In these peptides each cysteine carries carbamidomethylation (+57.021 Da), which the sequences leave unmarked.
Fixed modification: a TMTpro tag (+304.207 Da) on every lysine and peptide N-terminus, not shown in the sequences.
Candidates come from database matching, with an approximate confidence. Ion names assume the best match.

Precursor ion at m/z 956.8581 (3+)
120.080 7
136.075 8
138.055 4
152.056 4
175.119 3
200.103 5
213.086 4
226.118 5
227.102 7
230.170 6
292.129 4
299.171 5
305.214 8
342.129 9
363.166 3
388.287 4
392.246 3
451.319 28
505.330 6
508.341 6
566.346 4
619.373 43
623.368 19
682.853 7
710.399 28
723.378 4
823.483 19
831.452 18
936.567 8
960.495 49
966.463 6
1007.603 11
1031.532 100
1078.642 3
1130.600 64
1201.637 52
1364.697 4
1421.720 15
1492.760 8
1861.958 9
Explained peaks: y1 (451.32), y2 (566.35), y3 (623.37), y4 (710.40), y5 (823.48), y6 (936.57), y7 (1007.60), y8 (1078.64), b1 (392.25), b2 (505.33), b3 (619.37), b5 (831.45), b6 (960.50), b7 (1031.53), b8 (1130.60), b9 (1201.64), b10 (1364.70), b11 (1421.72), b12 (1492.76), b16 (1861.96), internal QA (200.10), internal PD (213.09), internal AYG (292.13), internal AVQ (299.17), internal PDE (342.13), internal AYGA (363.17), imm(Y) (136.08), tag ion (305.21)
Best hit: SINPDEAVAYGAAVQAAILSGDK
Probability correct: 0.99
Other candidates: none
Modified residues: only the fixed ones | Precursor error: -0.0 ppm | Matched intensity: 89% | Bond coverage: 19 of 22 | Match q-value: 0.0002 | Source protein: Heat shock cognate 71 kDa protein (Hspa8, P63017) | Species: Mus musculus | Precursor neutral mass: 2867.552 Da | Residues whose order the peaks leave open: P4-D5, A13-Q15

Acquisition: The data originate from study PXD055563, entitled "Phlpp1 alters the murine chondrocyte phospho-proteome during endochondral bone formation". Organism of origin: Mus musculus. Experimental condition: material: chondrocytes; extract: phosphopeptide enriched (Fe-NTA); fraction: 08. enzyme=trypsin. The mass spectrometer used for acquisition was Orbitrap Fusion Lumos.